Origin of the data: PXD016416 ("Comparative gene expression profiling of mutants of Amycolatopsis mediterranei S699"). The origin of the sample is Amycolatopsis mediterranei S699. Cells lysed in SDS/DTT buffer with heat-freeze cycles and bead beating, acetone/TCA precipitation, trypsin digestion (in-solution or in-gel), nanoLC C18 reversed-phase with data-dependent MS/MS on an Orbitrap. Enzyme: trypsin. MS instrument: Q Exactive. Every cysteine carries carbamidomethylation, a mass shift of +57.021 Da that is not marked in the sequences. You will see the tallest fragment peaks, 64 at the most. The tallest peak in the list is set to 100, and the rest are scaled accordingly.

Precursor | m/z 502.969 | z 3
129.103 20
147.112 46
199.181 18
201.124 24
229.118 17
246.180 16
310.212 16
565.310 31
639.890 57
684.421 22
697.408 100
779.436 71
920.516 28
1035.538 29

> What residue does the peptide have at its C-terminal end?
It is lysine (K).

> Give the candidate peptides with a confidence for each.
#1 LDLERPVPLDLVK (99%)

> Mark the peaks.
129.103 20 y_1-H2O
147.112 46 y_1
199.181 18 ?
201.124 24 a_2
229.118 17 b_2
246.180 16 y_2
310.212 16 int(VPL)
565.310 31 ?
639.890 57 y_11 2+
684.421 22 y_6
697.408 100 y_12 2+
779.436 71 ?
920.516 28 b_8
1035.538 29 ?

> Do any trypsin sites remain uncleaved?
Count: 0.

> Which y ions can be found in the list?
y1, y2, y6, y11 and y12.